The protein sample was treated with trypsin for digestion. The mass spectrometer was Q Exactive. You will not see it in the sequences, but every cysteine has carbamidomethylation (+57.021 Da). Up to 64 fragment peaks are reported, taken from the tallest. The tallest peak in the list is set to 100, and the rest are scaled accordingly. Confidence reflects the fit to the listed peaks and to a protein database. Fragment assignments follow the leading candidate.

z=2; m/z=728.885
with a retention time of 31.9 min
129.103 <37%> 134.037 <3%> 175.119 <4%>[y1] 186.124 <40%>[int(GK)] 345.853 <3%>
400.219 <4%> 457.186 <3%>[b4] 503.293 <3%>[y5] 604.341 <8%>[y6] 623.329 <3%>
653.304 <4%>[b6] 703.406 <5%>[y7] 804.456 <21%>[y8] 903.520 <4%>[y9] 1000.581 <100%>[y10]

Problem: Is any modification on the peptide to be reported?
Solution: Yes. The peptide carries the following: cyclisation to pyroglutamate on the N-terminus.

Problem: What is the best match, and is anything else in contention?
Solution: [Gln->pyro-Glu]-QCGKPVTVTAVSAR
Conf.: very high

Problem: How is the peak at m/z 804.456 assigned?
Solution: The peak at m/z 804.456 comes from y8, that is, the last 8 residues (TVTAVSAR), charge 1+.